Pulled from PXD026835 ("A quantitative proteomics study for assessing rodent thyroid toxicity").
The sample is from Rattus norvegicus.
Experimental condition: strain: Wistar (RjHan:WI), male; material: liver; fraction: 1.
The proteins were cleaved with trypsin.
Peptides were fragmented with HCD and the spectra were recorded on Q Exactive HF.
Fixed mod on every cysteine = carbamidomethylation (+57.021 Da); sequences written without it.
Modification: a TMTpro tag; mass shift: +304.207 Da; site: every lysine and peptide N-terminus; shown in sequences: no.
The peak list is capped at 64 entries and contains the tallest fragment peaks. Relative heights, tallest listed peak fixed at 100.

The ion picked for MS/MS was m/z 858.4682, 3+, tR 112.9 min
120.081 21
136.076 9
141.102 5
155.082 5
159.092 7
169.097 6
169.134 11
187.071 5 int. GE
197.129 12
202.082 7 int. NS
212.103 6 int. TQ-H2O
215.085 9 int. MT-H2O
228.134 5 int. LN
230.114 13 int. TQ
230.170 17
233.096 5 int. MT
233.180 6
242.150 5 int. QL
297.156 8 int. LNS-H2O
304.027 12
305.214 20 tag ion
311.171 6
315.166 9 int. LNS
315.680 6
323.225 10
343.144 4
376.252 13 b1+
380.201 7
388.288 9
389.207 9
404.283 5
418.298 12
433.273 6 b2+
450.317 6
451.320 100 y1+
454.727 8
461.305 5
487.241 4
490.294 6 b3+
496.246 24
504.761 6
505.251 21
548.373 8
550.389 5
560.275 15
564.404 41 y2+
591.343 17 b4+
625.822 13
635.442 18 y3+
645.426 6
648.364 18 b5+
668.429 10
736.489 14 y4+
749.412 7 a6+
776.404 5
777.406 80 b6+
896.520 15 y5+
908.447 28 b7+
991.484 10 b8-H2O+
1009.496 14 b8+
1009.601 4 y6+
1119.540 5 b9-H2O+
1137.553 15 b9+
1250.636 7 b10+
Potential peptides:
  AGGTGEMTQLLNSLCTAIK (0.99)
Formula: C97[13C]14H191N25[15N]4O35S2; Theoretical neutral mass: 2572.3850 Da; Precursor error: -0.9 ppm; Intensity explained: 62%; Cleavages seen: 16 of 18; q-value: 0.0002; Protein's organism: Rattus norvegicus; Measured neutral mass: 2572.383 Da; Order not shown by the fragments: L11-S13